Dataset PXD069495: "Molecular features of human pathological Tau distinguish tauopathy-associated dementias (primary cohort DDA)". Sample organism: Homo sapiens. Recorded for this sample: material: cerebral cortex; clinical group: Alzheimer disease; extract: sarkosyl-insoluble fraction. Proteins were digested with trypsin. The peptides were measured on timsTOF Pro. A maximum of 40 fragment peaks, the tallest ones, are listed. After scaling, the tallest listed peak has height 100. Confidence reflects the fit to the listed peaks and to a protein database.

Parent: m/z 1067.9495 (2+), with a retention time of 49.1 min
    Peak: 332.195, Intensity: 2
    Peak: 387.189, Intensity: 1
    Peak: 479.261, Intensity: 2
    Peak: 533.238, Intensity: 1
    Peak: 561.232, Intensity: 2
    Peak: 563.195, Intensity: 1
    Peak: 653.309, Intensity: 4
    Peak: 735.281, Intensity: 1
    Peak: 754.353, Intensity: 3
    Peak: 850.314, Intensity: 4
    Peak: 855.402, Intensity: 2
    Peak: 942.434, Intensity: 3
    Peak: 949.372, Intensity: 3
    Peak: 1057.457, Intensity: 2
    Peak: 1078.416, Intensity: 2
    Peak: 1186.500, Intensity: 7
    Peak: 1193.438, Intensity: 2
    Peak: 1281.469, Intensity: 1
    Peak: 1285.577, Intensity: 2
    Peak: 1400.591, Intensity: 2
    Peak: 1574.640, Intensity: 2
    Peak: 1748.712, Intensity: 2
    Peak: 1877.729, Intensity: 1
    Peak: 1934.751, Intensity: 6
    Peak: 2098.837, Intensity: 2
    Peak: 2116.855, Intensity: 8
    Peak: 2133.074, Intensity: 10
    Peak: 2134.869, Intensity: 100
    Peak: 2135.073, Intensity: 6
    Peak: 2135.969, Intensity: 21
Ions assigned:
| m/z | ion |
|---|---|
| 332.195 | y3 |
| 479.261 | y4 |
| 653.309 | y5 |
| 754.353 | y6 |
| 855.402 | y7 |
| 942.434 | y8 |
| 1057.457 | y9 |
| 1186.500 | y10 |
| 1285.577 | y11 |
| 1400.591 | y12 |
| 1574.640 | y13 |
| 1748.712 | y14 |
| 1877.729 | y15 |
| 1934.751 | y16 |
| 387.189 | b4 |
| 561.232 | b5 |
| 735.281 | b6 |
| 850.314 | b7 |
| 949.372 | b8 |
| 1078.416 | b9 |
| 1193.438 | b10 |
| 533.238 | a5 |
| 2134.869 | prec |
| 563.195 | int. C(pam)C(pam)DV |
Candidates:
- SLGEC(pam)C(pam)DVEDSTTC(pam)FNAK | 0.99
Elemental formula: C85H135N23O35S3
Precursor mass error: +9.0 ppm
Share of listed intensity explained: 77%
Protein match: Vitamin D-binding protein (GC, P02774)
Protein's organism: Homo sapiens
Observed mass: 2133.884 Da
Order taken from the database: S1-L2, N16-K18